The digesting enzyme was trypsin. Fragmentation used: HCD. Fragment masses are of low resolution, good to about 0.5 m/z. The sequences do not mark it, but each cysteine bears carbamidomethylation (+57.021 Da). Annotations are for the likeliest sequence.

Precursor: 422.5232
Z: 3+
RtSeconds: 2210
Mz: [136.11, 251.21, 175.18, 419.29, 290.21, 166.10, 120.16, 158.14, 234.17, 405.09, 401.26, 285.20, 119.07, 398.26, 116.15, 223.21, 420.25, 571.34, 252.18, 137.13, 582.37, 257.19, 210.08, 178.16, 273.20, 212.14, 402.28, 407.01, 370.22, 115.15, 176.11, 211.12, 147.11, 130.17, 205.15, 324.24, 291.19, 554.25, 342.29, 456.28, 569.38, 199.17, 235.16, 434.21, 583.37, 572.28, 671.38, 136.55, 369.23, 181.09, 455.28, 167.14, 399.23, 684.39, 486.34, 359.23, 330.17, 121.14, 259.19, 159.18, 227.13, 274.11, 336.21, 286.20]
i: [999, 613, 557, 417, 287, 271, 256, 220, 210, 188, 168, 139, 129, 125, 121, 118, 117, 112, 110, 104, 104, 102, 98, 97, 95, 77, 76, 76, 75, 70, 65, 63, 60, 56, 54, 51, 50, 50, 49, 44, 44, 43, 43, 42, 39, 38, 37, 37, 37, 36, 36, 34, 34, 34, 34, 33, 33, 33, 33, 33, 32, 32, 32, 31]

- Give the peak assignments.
  y1 +R at 175.18, y2 +D at 290.21, y3 +E at 419.29, y4 +Y at 582.37, b2 +IH at 251.21, b3 +F at 398.26, b4 +G at 455.28, b5 +N at 569.38, b5^2 at 285.20, b6 +D at 684.39, y1-17 at 158.14, y2-17 at 273.20, y3-18 at 401.26, a2 at 223.21, immonium F at 120.16, immonium Y at 136.11, b3 iso1 at 399.23, y3 iso1 at 420.25, y4 iso1 at 583.37

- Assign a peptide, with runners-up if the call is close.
  IHFGNDYEDR
Match confidence: 99%

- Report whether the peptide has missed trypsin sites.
  It has none.

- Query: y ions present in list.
  y1, y2, y3 and y4.

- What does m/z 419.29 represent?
  The signal at m/z 419.29 corresponds to y3, namely the last 3 residues (EDR), charge 1+.

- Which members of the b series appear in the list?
  b2, b3, b4, b5 and b6.